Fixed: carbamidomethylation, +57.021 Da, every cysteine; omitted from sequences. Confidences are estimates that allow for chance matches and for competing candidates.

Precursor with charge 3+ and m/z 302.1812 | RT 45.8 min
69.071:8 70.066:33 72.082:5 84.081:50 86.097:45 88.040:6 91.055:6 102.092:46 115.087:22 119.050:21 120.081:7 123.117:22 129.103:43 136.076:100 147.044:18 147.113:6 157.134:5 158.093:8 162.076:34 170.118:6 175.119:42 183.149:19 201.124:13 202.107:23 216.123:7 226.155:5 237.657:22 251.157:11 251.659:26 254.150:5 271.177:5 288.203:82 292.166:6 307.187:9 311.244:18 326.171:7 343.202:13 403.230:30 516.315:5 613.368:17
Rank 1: YKPIDLR
Est. probability: 98%
Runners-up: none found
Mods: none | Calculated monoisotopic mass: 903.5178 Da | Explained intensity: 53% | Bonds covered: 5 of 6 | Precursor neutral mass: 903.522 Da
Marked peaks:
| m/z | ion |
|---|---|
| 175.119 | y(1) |
| 288.203 | y(2) |
| 403.230 | y(3) |
| 516.315 | y(4) |
| 613.368 | y(5) |
| 307.187 | y(5)^2+ |
| 292.166 | b(2) |
| 158.093 | y(1)-NH3 |
| 271.177 | y(2)-NH3 |
| 226.155 | internal KP |
| 326.171 | internal PID |
| 70.066 | immonium P |
| 84.081 | immonium K-NH3 |
| 86.097 | immonium L/I |
| 88.040 | immonium D |
| 136.076 | immonium Y |

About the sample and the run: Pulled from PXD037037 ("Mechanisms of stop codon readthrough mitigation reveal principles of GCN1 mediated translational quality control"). Species in the dataset: Caenorhabditis elegans and Homo sapiens. For digestion, trypsin was used. Instrument: Q Exactive HF; fragmentation: HCD.